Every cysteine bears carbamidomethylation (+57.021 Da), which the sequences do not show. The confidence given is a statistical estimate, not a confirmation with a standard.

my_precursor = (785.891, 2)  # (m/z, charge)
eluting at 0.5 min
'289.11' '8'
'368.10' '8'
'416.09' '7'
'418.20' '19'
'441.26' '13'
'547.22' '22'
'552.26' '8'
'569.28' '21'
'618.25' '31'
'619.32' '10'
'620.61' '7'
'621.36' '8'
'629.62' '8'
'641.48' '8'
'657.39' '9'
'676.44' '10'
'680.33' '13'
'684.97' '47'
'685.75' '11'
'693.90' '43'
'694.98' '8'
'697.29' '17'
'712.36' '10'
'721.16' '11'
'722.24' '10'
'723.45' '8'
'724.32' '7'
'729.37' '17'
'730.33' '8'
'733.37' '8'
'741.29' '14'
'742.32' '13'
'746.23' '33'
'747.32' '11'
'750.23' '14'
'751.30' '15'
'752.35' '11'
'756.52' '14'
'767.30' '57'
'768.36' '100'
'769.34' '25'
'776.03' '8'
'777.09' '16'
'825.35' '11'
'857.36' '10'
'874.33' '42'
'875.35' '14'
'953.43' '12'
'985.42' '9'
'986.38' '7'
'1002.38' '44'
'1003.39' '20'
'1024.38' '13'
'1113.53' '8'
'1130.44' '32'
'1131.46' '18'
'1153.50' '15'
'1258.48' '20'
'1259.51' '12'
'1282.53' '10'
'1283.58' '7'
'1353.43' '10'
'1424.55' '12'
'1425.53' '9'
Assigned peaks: {"289.11": "y(3) +AAK", "418.20": "y(4) +E", "547.22": "y(5) +E", "618.25": "y(6) +A", "746.23": "y(7) +Q", "874.33": "y(8) +Q", "1002.38": "y(9) +Q", "1130.44": "y(10) +Q", "1258.48": "y(11) +Q", "629.62": "y(11) 2+", "693.90": "y(12) 2+ +Q", "441.26": "b(4)", "569.28": "b(5) +Q", "697.29": "b(6) +Q", "825.35": "b(7) +Q", "953.43": "b(8) +Q", "1024.38": "b(9) +A", "1153.50": "b(10) +E", "1282.53": "b(11) +E", "1353.43": "b(12) +A", "1424.55": "b(13) +A", "857.36": "y(8)-NH3", "985.42": "y(9)-NH3", "1113.53": "y(10)-NH3", "620.61": "y(11)-H2O 2+", "684.97": "y(12)-H2O 2+", "552.26": "b(5)-NH3", "680.33": "b(6)-NH3", "729.37": "y(13) 2+ or y(7)-NH3", "777.09": "prec-H2O 2+", "619.32": "y(6) isotope", "747.32": "y(7) isotope", "875.35": "y(8) isotope", "986.38": "y(9)-NH3 isotope", "1003.39": "y(9) isotope", "1131.46": "y(10) isotope", "1259.51": "y(11) isotope", "1283.58": "b(11) isotope", "1425.53": "b(13) isotope"}
Putative peptide: LAQQQQQQAEEAAK
P(correct): 0.99
Modifications: none; Calculated monoisotopic mass: 1569.7747 Da; Cleavages seen: 12 of 13; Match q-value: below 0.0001; Observed mass: 1569.767 Da; Residues whose order the peaks leave open: L1-A2

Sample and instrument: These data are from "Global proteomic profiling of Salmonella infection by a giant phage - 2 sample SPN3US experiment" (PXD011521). Enzymatic digestion was performed using trypsin. Acquisition instrument: LTQ Orbitrap Velos. The fragment scans are low resolution (about ±0.5 m/z).